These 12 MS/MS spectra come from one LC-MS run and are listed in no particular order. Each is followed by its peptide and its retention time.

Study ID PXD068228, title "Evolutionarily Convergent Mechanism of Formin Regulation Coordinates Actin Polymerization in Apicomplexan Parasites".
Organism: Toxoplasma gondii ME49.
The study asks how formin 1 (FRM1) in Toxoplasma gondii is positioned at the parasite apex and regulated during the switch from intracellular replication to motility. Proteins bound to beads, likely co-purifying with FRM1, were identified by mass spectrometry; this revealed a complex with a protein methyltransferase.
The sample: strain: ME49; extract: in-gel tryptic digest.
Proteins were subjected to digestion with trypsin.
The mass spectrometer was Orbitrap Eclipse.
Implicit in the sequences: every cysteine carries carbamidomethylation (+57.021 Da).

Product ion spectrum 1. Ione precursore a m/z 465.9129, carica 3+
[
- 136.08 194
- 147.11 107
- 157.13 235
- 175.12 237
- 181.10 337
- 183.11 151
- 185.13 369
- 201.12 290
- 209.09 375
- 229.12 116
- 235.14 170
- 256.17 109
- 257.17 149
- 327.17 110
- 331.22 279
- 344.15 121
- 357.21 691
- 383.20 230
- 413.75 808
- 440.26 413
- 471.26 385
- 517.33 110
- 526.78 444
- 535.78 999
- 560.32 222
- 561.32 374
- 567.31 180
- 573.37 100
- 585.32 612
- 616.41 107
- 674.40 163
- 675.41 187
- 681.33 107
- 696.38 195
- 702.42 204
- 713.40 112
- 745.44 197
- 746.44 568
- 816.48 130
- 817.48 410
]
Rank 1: EPVEDIPAVDRR
Certainty: confident, 99%
Close rivals: none found
Identified fragments:
535.78 y9^2
413.75 y7^2
357.21 y6^2
585.32 y10^2
526.78 y9-H2O^2
471.26 y8^2
209.09 b2-H2O
201.12 internal-VE-CO
331.22 y2
175.12 y1
383.20 internal-PAVD
696.38 y6-NH3
344.15 internal-VED
229.12 internal-VE
713.40 y6
Eluted at 37.0 min

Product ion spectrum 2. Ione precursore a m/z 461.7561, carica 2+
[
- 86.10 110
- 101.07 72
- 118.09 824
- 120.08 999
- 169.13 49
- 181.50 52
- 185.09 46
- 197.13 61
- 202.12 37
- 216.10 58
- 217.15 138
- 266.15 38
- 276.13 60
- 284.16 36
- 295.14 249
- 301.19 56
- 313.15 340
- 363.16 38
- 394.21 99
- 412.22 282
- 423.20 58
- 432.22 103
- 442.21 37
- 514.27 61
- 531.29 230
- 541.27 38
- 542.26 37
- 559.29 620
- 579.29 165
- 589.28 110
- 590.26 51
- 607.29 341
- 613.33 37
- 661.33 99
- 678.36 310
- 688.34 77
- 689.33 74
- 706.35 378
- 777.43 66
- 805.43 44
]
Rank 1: VPSQFFVV
Certainty: confident, 99%
Close rivals: none found
Identified fragments:
120.08 imm. F
118.09 y1
559.29 b5
706.35 b6
607.29 internal-PSQFF
313.15 internal-PSQ
678.36 a6
412.22 b4
295.14 internal-PSQ-H2O
531.29 a5
217.15 y2
394.21 b4-H2O
688.34 b6-H2O
689.33 b6-NH3
101.07 imm. Q
777.43 a7
197.13 b2
276.13 internal-QF
423.20 internal-QFF
216.10 internal-SQ
169.13 a2
185.09 internal-PS
805.43 b7
266.15 b3-H2O
363.16 internal-SQF
541.27 b5-H2O
542.26 b5-NH3
284.16 b3
Eluted at 91.3 min

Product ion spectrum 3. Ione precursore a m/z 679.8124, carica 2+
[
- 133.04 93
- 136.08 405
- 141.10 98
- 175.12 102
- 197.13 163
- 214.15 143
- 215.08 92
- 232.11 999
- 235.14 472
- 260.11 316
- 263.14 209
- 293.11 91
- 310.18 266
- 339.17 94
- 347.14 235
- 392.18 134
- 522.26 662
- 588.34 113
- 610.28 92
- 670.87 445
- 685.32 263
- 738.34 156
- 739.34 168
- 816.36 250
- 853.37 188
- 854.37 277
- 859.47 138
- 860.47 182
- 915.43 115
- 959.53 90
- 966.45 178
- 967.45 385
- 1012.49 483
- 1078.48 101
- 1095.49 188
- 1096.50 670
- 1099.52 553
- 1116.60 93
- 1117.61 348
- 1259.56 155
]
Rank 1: CVSPVMYPDYK
Certainty: confident, 99%
Close rivals: none found
Identified fragments:
232.11 a2
522.26 y4
1099.52 y9
1012.49 y8
136.08 imm. Y
260.11 b2
310.18 y2
685.32 y5
816.36 y6
347.14 b3
197.13 internal-PV
915.43 y7
133.04 a1
Likely interfering peptide: VYELDQQFCR (2+), giving y1 175.12, b2 263.14, b3 392.18, y4 610.28, y5 738.34, y6 853.37, y7 966.45, y8 1095.49
Eluted at 54.3 min

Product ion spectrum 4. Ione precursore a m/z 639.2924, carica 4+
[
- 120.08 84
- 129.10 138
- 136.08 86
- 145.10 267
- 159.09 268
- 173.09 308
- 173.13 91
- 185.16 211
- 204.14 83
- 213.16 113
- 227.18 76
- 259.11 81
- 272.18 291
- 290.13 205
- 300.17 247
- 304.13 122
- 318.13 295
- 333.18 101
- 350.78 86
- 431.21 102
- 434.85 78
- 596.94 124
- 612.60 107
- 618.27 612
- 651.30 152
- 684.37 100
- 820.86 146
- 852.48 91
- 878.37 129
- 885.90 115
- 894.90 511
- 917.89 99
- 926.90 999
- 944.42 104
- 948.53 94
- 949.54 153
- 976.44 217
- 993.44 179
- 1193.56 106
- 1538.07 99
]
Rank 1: TAMWLVPDM(ox)YHSLCQEDKEGK
Certainty: confident, 99%
Close rivals: none found
Identified fragments:
926.90 y15^2
618.27 y15^3
894.90 y15-CH4SO^2
173.09 b2
318.13 internal-MW
272.18 internal-WL-CO
159.09 imm. W
145.10 a2
300.17 internal-WL
976.44 y16^2
185.16 internal-LV-CO
290.13 internal-MW-CO
993.44 y8
651.30 y16^3
820.86 y13^2
129.10 y1-H2O
878.37 y14^2
304.13 b3
213.16 internal-LV
1193.56 y10
333.18 y3
917.89 y15-H2O^2
136.08 imm. Y
204.14 y2
Eluted at 69.5 min

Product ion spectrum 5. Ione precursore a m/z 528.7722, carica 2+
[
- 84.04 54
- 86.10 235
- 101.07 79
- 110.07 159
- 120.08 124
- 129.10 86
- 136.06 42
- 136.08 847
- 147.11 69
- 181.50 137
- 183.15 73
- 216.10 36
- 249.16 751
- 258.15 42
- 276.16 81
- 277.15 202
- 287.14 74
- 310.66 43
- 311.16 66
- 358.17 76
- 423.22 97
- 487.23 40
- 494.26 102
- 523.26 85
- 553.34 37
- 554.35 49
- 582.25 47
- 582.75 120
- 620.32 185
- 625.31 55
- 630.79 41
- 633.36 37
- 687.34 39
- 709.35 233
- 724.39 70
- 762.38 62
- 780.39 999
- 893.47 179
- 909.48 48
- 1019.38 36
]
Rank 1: YLASQAFEK
Certainty: confident, 99%
Close rivals: none found
Identified fragments:
780.39 y7
136.08 imm. Y
249.16 a2
86.10 imm. L/I
709.35 y6
277.15 b2
893.47 y8
120.08 imm. F
494.26 y4
423.22 y3
129.10 y1-H2O
276.16 y2
101.07 imm. Q
358.17 internal-ASQA
287.14 internal-ASQ
147.11 y1
762.38 y7-H2O
84.04 imm. E-H2O
258.15 y2-H2O
216.10 internal-SQ
Eluted at 34.6 min

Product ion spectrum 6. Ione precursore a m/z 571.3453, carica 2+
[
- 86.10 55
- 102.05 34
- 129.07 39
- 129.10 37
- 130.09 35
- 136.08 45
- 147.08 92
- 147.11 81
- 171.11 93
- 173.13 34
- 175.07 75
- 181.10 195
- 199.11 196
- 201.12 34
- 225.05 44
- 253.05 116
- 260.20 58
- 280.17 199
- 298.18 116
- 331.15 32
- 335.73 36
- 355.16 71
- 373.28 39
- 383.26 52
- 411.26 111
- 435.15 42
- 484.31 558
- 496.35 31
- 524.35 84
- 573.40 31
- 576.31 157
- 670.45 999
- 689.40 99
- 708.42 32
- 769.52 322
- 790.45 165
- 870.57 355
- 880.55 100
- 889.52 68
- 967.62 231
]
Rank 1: SSPTVPSLLLK
Certainty: confident, 99%
Close rivals: none found
Identified fragments:
670.45 y6
484.31 y9^2
870.57 y8
769.52 y7
967.62 y9
280.17 internal-PTV-H2O
199.11 internal-PT
181.10 internal-PT-H2O
298.18 internal-PTV
411.26 internal-PSLL
171.11 internal-PT-CO
147.08 a2
524.35 internal-PSLLL
147.11 y1
175.07 b2
355.16 b4-H2O
260.20 y2
86.10 imm. L/I
373.28 y3
129.10 y1-H2O
335.73 y6^2
130.09 y1-NH3
173.13 internal-TV-CO
201.12 internal-TV
573.40 y5
Eluted at 71.3 min

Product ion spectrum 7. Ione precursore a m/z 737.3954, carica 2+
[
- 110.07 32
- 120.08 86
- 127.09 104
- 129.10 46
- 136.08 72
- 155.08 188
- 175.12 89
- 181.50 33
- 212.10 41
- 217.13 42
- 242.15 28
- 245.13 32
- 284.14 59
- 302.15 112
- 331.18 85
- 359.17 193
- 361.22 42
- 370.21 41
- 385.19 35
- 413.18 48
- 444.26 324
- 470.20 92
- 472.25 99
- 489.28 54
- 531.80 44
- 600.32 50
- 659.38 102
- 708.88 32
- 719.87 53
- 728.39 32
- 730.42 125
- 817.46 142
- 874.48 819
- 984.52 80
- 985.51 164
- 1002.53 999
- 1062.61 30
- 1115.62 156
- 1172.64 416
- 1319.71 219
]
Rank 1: GPFGIQGSAGLQSVR
Certainty: confident, 99%
Close rivals: none found
Identified fragments:
1002.53 y10
874.48 y9
1172.64 y12
444.26 a5
1319.71 y13
359.17 b4
155.08 b2
985.51 b11
1115.62 y11
817.46 y8
730.42 y7
302.15 b3
127.09 a2
659.38 y6
472.25 b5
175.12 y1
120.08 imm. F
331.18 a4
984.52 y10-H2O
284.14 b3-H2O
489.28 y4
600.32 b6
217.13 internal-PF-CO
361.22 y3
245.13 internal-PF
708.88 y14^2
728.39 prec-H2O^2
242.15 internal-IQ
Eluted at 65.8 min

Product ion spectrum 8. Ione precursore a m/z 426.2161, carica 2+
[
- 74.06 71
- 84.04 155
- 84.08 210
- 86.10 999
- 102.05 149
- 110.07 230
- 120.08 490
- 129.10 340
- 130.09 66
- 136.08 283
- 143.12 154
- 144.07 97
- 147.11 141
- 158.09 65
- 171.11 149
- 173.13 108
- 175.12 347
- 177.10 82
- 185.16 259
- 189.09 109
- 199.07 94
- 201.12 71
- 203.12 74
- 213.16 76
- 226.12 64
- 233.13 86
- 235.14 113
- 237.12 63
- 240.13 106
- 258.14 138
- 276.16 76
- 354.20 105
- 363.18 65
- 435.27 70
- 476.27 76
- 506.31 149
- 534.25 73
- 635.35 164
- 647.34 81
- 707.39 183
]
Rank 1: DTEAIFR
Certainty: confident, 98%
Close rivals: none found
Identified fragments:
86.10 imm. L/I
120.08 imm. F
175.12 y1
635.35 y5
84.04 imm. E-H2O
102.05 imm. E
506.31 y4
189.09 a2
199.07 b2-H2O
74.06 imm. T
435.27 y3
158.09 y1-NH3
Eluted at 38.0 min

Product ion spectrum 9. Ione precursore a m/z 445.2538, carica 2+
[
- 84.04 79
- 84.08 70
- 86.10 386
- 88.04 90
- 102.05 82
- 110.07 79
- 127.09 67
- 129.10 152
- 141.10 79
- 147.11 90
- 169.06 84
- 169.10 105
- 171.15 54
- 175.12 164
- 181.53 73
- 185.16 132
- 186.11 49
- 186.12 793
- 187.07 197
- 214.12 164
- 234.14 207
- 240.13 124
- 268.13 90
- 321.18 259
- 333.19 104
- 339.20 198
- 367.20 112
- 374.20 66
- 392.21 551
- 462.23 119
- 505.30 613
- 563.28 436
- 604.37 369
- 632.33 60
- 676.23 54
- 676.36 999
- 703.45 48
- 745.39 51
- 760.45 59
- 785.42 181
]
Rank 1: EGVVIASSK
Certainty: confident, 99%
Close rivals: none found
Identified fragments:
505.30 y5
392.21 y4
86.10 imm. L/I
604.37 y6
321.18 y3
234.14 y2
187.07 b2
129.10 y1-H2O
367.20 b4-H2O
268.13 b3-H2O
147.11 y1
169.06 b2-H2O
102.05 a1
84.04 imm. E-H2O
84.08 imm. K-NH3
374.20 y4-H2O
760.45 y8
Eluted at 18.0 min

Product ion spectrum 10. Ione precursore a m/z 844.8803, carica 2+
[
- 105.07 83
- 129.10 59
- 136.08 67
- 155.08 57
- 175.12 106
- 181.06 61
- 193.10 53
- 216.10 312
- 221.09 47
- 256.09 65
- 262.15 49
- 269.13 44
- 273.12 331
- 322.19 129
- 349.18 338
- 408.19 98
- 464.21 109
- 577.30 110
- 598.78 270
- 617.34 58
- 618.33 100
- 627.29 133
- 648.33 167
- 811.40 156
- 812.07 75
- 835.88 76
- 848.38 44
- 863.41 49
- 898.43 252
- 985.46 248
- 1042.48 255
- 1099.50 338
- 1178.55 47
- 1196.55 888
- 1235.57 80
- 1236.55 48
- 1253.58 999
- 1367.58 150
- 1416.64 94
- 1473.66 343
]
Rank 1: SQGYGPGGSSYALDSSR
Certainty: confident, 99%
Close rivals: none found
Identified fragments:
1253.58 y13
1196.55 y12
1473.66 y15
349.18 y3
1099.50 y11
273.12 b3
216.10 b2
598.78 y12^2
1042.48 y10
898.43 y8
985.46 y9
648.33 y6
811.40 y7
627.29 y13^2
577.30 y5
464.21 y4
175.12 y1
1416.64 y14
1235.57 y13-H2O
835.88 prec-H2O^2
136.08 imm. Y
256.09 b3-NH3
155.08 internal-GP
193.10 internal-GY-CO
262.15 y2
1236.55 y13-NH3
1178.55 y12-H2O
221.09 internal-GY
269.13 internal-GPGG
Eluted at 39.9 min

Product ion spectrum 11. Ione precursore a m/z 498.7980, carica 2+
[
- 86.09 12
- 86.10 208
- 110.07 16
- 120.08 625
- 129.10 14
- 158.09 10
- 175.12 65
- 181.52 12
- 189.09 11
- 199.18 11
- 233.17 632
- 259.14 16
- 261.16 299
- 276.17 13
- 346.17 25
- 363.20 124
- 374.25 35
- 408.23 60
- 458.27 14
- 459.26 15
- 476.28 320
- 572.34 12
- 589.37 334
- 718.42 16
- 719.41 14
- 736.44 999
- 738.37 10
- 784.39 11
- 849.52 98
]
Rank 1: FLFLLSTR
Certainty: confident, 99%
Close rivals: none found
Identified fragments:
736.44 y6
233.17 a2
120.08 imm. F
589.37 y5
476.28 y4
261.16 b2
86.10 imm. L/I
363.20 y3
849.52 y7
175.12 y1
408.23 b3
374.25 internal-LFL
346.17 y3-NH3
259.14 y2-NH3
718.42 y6-H2O
459.26 y4-NH3
458.27 y4-H2O
719.41 y6-NH3
276.17 y2
572.34 y5-NH3
189.09 internal-ST
158.09 y1-NH3
Eluted at 89.0 min

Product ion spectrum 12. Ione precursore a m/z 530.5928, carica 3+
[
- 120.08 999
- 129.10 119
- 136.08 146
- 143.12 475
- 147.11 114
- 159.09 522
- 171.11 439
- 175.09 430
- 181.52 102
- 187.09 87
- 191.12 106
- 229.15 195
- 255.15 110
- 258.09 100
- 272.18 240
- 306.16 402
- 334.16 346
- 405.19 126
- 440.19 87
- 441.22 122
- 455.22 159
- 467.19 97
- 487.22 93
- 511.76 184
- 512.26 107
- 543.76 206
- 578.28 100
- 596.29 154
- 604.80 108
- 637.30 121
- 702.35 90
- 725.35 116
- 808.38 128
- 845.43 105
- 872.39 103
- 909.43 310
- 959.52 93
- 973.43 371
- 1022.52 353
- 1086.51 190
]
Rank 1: VAFWLTM(ox)FHFM(ox)K
Certainty: confident, 99%
Close rivals: none found
Identified fragments:
120.08 imm. F
159.09 imm. W
143.12 a2
171.11 b2
306.16 internal-FW-CO
973.43 y7
1022.52 y8-CH4SO
334.16 internal-FW
909.43 y7-CH4SO
543.76 y8^2
1086.51 y8
511.76 y8-CH4SO^2
455.22 y7-CH4SO^2
808.38 y6-CH4SO
405.19 internal-AFW
441.22 y3
129.10 y1-H2O
725.35 y5
147.11 y1
872.39 y6
578.28 y4
487.22 y7^2
Eluted at 89.7 min